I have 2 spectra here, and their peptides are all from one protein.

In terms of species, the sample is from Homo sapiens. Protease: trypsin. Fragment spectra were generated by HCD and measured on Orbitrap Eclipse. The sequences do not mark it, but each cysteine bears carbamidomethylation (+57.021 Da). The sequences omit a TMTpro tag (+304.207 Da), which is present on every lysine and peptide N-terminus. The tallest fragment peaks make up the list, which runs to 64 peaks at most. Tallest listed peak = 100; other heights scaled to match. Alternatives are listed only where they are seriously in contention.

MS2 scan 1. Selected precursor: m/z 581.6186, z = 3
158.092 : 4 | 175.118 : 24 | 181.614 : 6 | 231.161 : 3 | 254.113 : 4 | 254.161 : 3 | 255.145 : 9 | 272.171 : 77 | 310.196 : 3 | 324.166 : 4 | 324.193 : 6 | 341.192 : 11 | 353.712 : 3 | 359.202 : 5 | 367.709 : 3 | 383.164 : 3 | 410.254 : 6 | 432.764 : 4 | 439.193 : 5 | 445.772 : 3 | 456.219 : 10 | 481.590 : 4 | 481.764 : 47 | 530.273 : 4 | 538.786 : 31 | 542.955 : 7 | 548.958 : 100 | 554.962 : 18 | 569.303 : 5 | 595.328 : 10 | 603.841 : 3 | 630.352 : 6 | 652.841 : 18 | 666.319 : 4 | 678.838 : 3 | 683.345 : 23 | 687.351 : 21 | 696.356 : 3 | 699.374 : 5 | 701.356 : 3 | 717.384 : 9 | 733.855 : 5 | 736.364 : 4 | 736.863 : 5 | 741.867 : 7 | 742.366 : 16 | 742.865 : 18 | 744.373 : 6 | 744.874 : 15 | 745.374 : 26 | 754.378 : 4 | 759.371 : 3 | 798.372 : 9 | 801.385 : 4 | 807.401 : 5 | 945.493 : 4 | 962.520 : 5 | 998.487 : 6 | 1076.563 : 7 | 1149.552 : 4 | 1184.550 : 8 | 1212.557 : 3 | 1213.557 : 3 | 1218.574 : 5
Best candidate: RGESLDNLDS[Phospho]PR
Probability: 99%
Assignments: y1 175.118; y2 272.171; b1^2 231.161; b3^2 324.193; b4^2 367.709; b6 962.520; b6^2 481.764; b7 1076.563; b7^2 538.786; b8^2 595.328; b9^2 652.841; y1-NH3 158.092; y2-H2O 254.161; y2-NH3 255.145; y3-H3PO4 341.192; y4-H3PO4 456.219; y5-H3PO4 569.303; y6-H3PO4 683.345; y7-H3PO4 798.372; y9-H3PO4 998.487; y11-H3PO4 1184.550; b3-NH3 630.352; b4-NH3 717.384; b6-NH3 945.493; b7-NH3^2 530.273; b10-H3PO4^2 687.351; precursor-H3PO4^3 548.958

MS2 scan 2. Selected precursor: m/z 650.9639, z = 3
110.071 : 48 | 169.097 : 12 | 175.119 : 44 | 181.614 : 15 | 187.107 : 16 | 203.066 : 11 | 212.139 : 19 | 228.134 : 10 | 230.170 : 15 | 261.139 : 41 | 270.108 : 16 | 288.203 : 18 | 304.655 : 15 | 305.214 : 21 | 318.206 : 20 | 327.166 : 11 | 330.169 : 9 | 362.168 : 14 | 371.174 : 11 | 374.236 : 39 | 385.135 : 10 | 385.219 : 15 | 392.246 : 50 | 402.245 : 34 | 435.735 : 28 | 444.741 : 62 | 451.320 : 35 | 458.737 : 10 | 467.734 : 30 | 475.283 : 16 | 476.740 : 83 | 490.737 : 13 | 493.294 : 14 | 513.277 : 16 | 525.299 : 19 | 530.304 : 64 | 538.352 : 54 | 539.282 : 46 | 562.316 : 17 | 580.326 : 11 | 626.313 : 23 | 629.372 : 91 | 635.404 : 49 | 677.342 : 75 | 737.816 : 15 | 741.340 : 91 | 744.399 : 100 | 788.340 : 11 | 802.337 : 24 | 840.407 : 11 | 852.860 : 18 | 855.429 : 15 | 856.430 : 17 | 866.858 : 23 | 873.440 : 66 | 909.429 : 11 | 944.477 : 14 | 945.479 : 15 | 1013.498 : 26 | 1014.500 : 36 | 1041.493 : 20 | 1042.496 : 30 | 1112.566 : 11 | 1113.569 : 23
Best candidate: SM[Oxidation]SDVS[Phospho]AEDVQNLR
Probability: 99%
Assignments: y1 175.119; y2 288.203; y3 402.245; y4 530.304; y5 629.372; y6 744.399; y7 873.440; y8 944.477; b1 392.246; b2 539.282; b3 626.313; b4 741.340; b5 840.407; y3-NH3 385.219; y4-NH3 513.277; y7-H2O 855.429; y9-H3PO4 1013.498; y10-H3PO4 1112.566; b2-CH4SO 475.283; b3-CH4SO 562.316; b4-CH4SO 677.342; b6-H3PO4 909.429; int(SD) 203.066; int(VQ) 228.134; whole tag 305.214; y8+i 945.479

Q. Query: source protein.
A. LIM domain only protein 7 (LMO7, Q8WWI1).